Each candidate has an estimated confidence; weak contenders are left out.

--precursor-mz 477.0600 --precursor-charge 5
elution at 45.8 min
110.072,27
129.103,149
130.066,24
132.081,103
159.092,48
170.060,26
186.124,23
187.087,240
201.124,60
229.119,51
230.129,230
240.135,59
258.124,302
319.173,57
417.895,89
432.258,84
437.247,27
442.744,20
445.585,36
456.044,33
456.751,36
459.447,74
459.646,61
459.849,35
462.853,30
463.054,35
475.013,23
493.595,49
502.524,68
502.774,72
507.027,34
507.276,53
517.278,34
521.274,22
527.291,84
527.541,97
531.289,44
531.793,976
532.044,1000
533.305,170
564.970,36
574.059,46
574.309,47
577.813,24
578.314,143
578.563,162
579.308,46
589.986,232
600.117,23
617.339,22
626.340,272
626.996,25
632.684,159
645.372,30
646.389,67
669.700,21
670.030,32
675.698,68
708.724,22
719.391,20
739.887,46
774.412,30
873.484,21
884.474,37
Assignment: AWVEKPSFGKPLEEHLTISGR [99%]
PTMs: none; Elemental formula: C109H169N29O31; Theoretical neutral mass: 2380.2539 Da; Mass error: +4.1 ppm; Intensity explained: 33%; Bonds covered: 13 of 20; Taxon: Homo sapiens
Peaks accounted for:
y3+: 319.173
y4+: 432.258
y5+: 533.305
y6+: 646.389
y8++: 456.751
y9++: 521.274
y10++: 577.813
y11++: 626.340
y11+++: 417.895
y16++: 884.474
y16+++: 589.986
y17+++: 632.684
y18+++: 675.698
y19+++: 708.724
y20^5: 462.853
b2+: 258.124
y11-H2O++: 617.339
a2+: 230.129
internal PSFGK: 517.278
imm. H: 110.072
imm. W: 159.092
y20^5 isotope: 463.054

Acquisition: The origin of the sample is Homo sapiens. Fragmentation was carried out by HCD.